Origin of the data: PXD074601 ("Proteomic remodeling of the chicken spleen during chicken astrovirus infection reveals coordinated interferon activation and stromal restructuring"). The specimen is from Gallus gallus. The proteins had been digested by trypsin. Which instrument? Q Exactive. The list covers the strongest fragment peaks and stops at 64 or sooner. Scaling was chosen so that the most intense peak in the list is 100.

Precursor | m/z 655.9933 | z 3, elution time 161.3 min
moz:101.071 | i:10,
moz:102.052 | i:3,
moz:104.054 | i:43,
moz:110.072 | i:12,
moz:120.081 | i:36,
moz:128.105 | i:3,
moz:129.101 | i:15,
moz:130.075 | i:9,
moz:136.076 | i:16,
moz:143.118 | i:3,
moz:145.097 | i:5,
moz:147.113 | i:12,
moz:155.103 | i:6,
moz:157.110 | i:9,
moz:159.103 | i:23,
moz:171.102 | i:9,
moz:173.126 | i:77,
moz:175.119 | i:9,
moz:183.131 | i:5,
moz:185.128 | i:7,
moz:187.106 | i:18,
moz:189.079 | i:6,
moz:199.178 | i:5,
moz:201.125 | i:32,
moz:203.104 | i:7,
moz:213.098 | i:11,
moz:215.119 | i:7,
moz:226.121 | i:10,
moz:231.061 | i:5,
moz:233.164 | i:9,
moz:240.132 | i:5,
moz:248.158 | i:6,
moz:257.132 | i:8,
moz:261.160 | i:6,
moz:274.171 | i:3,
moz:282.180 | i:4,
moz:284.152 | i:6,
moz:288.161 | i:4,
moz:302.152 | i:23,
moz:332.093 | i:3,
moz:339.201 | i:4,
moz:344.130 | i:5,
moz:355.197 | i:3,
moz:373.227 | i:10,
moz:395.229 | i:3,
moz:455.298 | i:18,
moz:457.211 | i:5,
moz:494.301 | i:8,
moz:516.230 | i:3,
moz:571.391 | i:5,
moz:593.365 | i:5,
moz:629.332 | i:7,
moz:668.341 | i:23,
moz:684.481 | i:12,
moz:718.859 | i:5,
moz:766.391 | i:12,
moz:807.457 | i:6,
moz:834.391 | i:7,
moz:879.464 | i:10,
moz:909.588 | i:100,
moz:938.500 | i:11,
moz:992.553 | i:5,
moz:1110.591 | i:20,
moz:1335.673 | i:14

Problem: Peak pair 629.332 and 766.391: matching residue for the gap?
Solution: Gap of 137.059 observed, consistent with residue mass 137.059 for histidine (H).

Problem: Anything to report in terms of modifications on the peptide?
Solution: No reportable modification.

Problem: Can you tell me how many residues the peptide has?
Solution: Residues: 17.

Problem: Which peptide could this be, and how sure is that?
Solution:
- VSIDDTPDMILHSFFTK - firm, 99%

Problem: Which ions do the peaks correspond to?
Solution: 104.054 [immonium M]; 110.072 [immonium H]; 120.081 [immonium F]; 129.101 [y1-H2O]; 147.113 [y1]; 187.106 [b2]; 248.158 [y2]; 282.180 [b3-H2O]; 395.229 [y3]; 457.211 [internal PDMI]; 629.332 [y5]; 668.341 [y11(2+)]; 718.859 [y12(2+)]; 766.391 [y6]; 879.464 [y7]; 992.553 [y8]; 1335.673 [y11]
Likely interfering peptide: TVTAMDVVYALK [z=2] - 593.365 [y5]; 807.457 [y7]; 938.500 [y8]; 1110.591 [y10]